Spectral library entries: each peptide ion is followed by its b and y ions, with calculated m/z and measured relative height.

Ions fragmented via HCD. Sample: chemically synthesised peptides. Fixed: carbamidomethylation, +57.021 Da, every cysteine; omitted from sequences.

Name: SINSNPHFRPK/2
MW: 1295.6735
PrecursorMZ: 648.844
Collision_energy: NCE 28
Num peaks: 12
147.113 999 y(1)+
201.123 181 b(2)+
244.166 218 y(2)+
400.267 82 y(3)+
491.764 75 y(8)++
547.335 88 y(4)+
548.786 469 y(9)++
605.328 81 y(10)++
781.447 758 y(6)+
895.490 95 y(7)+
982.522 82 y(8)+
1096.565 237 y(9)+

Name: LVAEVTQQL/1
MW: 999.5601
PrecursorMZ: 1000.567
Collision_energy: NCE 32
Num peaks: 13
132.102 32 y(1)+
213.160 371 b(2)+
260.160 348 y(2)+
284.197 328 b(3)+
388.219 96 y(3)+
413.239 999 b(4)+
489.267 111 y(4)+
512.308 269 b(5)+
588.335 32 y(5)+
613.356 161 b(6)+
741.414 95 b(7)+
788.415 13 y(7)+
869.473 57 b(8)+

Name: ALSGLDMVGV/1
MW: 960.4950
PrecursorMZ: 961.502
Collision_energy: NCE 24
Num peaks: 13
272.160 6 b(3)+
274.176 21 y(3)+
329.182 37 b(4)+
405.217 25 y(4)+
442.266 80 b(5)+
520.244 40 y(5)+
557.293 169 b(6)+
633.328 15 y(6)+
688.333 506 b(7)+
690.349 45 y(7)+
777.381 115 y(8)+
787.402 999 b(8)+
844.423 188 b(9)+

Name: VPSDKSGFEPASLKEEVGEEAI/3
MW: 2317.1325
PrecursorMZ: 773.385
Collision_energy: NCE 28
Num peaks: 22
132.102 618 y(1)+
197.128 184 b(2)+
203.139 728 y(2)+
284.160 50 b(3)+
332.182 70 y(3)+
474.227 193 b(9)++
522.753 115 b(10)++
558.272 215 b(11)++
601.788 79 b(12)++
614.314 79 b(6)+
658.330 70 b(13)++
818.404 82 b(8)+
851.420 314 b(16)++
900.954 405 b(17)++
929.465 224 b(18)++
947.447 597 b(9)+
993.986 899 b(19)++
1044.500 258 b(10)+
1058.508 999 b(20)++
1094.026 530 b(21)++
1115.537 71 b(11)+
1203.610 83 y(11)+

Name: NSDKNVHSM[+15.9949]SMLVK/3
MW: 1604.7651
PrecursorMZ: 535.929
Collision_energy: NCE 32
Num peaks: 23
147.113 999 y(1)+
202.082 212 b(2)+
223.106 178 b(4)++
246.181 330 y(2)+
317.109 43 b(3)+
359.265 38 y(3)+
398.191 186 b(7)++
445.204 37 b(4)+
474.736 157 y(8)++
558.741 440 b(10)++
559.247 244 b(5)+
577.338 96 y(5)+
581.291 250 y(10)++
624.261 457 b(11)++
645.339 224 y(11)++
658.315 304 b(6)+
680.803 233 b(12)++
702.852 487 y(12)++
724.373 49 y(6)+
746.368 439 y(13)++
795.374 87 b(7)+
811.405 330 y(7)+
948.464 120 y(8)+